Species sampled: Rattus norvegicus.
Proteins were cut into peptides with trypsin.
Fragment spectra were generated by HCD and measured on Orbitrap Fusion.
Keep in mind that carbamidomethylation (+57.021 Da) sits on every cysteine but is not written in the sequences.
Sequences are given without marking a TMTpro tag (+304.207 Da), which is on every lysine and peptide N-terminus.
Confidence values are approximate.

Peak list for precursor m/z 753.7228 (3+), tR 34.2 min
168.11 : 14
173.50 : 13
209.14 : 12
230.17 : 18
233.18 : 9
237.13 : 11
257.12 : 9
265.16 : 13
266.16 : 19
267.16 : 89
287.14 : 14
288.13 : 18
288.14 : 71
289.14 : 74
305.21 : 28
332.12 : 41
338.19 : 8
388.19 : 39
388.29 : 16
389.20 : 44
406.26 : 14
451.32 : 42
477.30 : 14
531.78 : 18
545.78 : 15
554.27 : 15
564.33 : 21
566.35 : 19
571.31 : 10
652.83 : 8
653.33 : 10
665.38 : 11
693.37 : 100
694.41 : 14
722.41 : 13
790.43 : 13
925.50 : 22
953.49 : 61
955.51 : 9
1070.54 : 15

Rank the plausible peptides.
TASEPYHVDNFQDK, very strong, 99%

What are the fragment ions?
451.32,y1
566.35,y2
694.41,y3
955.51,y5
1070.54,y6
406.26,b1
477.30,b2
564.33,b3
693.37,b4
790.43,b5
953.49,b6
545.78,b7^2+
652.83,b9^2+
665.38,a4
925.50,a6
305.21,whole tag
653.33,b9^2+ isotope